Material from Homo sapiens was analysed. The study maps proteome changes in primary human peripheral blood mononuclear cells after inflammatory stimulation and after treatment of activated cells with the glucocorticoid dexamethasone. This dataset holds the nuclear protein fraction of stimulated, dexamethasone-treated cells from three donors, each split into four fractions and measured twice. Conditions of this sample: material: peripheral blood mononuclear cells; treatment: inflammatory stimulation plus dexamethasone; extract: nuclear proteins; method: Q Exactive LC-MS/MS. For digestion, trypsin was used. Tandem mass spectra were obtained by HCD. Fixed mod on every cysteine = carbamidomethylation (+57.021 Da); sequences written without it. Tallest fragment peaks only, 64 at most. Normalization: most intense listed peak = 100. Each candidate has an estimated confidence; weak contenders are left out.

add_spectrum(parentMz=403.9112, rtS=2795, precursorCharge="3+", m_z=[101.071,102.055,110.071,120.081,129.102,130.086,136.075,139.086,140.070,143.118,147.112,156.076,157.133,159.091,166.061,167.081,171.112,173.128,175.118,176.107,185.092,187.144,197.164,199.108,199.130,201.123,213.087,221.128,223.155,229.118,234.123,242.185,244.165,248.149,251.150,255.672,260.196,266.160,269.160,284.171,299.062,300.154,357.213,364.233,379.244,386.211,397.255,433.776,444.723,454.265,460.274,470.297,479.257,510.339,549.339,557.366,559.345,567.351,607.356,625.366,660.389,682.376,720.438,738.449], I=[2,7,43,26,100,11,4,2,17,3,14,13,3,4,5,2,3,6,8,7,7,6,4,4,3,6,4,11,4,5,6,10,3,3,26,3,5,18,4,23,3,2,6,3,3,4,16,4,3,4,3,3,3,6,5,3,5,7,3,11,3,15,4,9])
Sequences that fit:
1. ETLKIDILHK (confidence 0.99)
Modified residues: none
Theoretical neutral mass: 1208.7129 Da
Precursor mass error: -0.9 ppm
Matched intensity: 57%
Bonds covered: 7 of 9
From protein: Gamma-interferon-inducible protein 16 (IFI16, Q16666)
Residues: 300-309
Organism: Homo sapiens
What each peak is:
m/z 102.06: a1
m/z 110.07: imm H
m/z 129.10: y1-H2O
m/z 130.09: y1-NH3
m/z 147.11: y1
m/z 199.13: y3 2+
m/z 213.09: b2-H2O
m/z 255.67: y4 2+
m/z 266.16: y2-H2O
m/z 284.17: y2
m/z 357.21: KID internal
m/z 364.23: ILH internal
m/z 379.24: y3-H2O
m/z 397.26: y3
m/z 433.78: y7 2+
m/z 454.27: b4-H2O
m/z 470.30: LKID internal
m/z 479.26: DILH internal
m/z 510.34: y4
m/z 567.35: b5-H2O
m/z 607.36: y5-H2O
m/z 625.37: y5
m/z 682.38: b6-H2O
m/z 720.44: y6-H2O
m/z 738.45: y6